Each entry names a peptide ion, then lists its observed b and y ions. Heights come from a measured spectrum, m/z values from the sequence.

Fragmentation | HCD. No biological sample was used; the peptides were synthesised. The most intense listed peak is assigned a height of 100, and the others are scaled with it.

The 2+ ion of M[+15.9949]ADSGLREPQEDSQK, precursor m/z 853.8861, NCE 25
147.113 8 y1
219.080 2 b2
275.171 6 y2
334.107 3 b3
362.203 41 y3
477.230 19 y4
591.244 2 b6
606.273 3 y5
615.775 2 b11^2
673.288 6 b12^2
687.336 100 y12^2
716.804 8 b13^2
744.850 15 y13^2
747.345 9 b7
780.368 2 y14^2
780.833 14 b14^2
831.384 29 y7
876.388 23 b8
960.427 6 y8
1101.499 3 b10
1116.528 3 y9
1230.542 14 b11
1345.569 35 b12
1373.666 3 y12
1432.601 11 b13
1560.659 12 b14

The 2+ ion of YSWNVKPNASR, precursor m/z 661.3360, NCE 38
175.119 17 y1
251.103 6 b2
262.151 2 y2
333.188 4 y3
336.693 5 y6^2
443.249 6 y8^2
447.231 3 y4
536.288 6 y9^2
544.284 100 y5
551.225 5 b4
579.804 4 y10^2
672.379 57 y6
771.447 31 y7
885.490 34 y8
1071.569 10 y9
1158.601 2 y10

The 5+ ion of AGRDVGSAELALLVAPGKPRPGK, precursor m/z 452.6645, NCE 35
129.066 3 b2
147.113 14 y1
204.134 4 y2
279.508 7 y8^3
301.187 4 y3
341.722 2 y6^2
357.680 4 b8^2
370.232 4 y7^2
400.194 7 b4
418.759 100 y8^2
422.201 17 b9^2
454.277 49 y9^2
478.743 17 b10^2
499.262 4 b5
503.811 16 y10^2
514.262 12 b11^2
554.341 51 y5
556.284 6 b6
560.353 19 y11^2
570.804 4 b12^2
616.896 8 y12^2
643.316 11 b7
652.414 3 y13^2
682.436 6 y6
714.353 15 b8
739.457 23 y7
836.510 35 y8
843.396 41 b9
907.547 12 y9
956.480 7 b10
1006.616 3 y10
1027.517 13 b11

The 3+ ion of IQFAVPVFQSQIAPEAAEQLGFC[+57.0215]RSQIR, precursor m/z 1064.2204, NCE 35
175.119 29 y1
242.150 100 b2
288.203 3 y2
389.218 46 b3
416.262 4 y3
460.255 20 b4
503.294 9 y4
512.261 1 y8^2
632.833 5 y10^2
768.391 10 y13^2
881.439 15 y15^2
916.957 9 y16^2
973.499 7 y17^2
1023.515 2 y8
1037.529 4 y18^2
1081.045 10 y19^2
1145.074 4 y20^2
1218.608 7 y21^2
1264.658 3 y10
1268.142 2 y22^2
1316.669 40 y23^2
1401.721 3 y25^2
1535.775 2 y13

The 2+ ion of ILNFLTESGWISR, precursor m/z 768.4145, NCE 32
175.119 9 y1
227.175 33 b2
262.151 13 y2
341.218 36 b3
488.287 16 b4
561.314 6 y4
601.371 2 b5
618.336 17 y5
705.368 34 y6
834.410 32 y7
935.458 100 y8
1048.542 58 y9
1195.611 27 y10
1309.654 33 y11
1422.738 3 y12

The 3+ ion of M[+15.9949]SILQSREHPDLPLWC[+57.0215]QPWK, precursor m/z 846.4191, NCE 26
147.113 12 y1
235.075 11 b2
348.159 15 b3
430.245 44 y3
549.772 35 b9^2
557.779 33 y8^2
655.812 100 b11^2
712.354 99 b12^2
720.361 69 y11^2
760.880 33 b13^2
817.422 12 b14^2
832.435 17 b7
904.413 12 y6
974.978 17 y15^2
1039.007 16 y16^2
1054.506 45 b17^2
1095.549 52 y17^2
1098.536 72 b9
1114.550 86 y8
1227.634 16 y9
1439.714 14 y11

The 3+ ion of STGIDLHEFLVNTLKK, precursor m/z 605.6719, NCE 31
147.113 13 y1
189.087 26 b2
246.108 2 b3
275.208 10 y2
351.729 2 y6^2
388.292 5 y3
489.340 2 y4
587.304 5 b6
603.382 9 y5
614.856 10 y10^2
671.398 12 y11^2
702.451 7 y6
728.912 19 y12^2
785.454 10 y13^2
813.964 100 y14^2
815.535 4 y7
864.488 6 y15^2
962.603 6 y8
1091.646 5 y9
1113.557 2 b10
1228.705 2 y10

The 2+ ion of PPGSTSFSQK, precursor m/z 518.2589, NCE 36
147.113 36 y1
195.113 7 b2
252.134 4 b3
275.171 10 y2
339.166 8 b4
362.203 26 y3
440.214 2 b5
469.733 75 y9^2
527.246 16 b6
596.304 19 y5
674.314 17 b7
697.352 13 y6
761.346 15 b8
784.384 28 y7
841.405 79 y8
889.405 8 b9
938.458 100 y9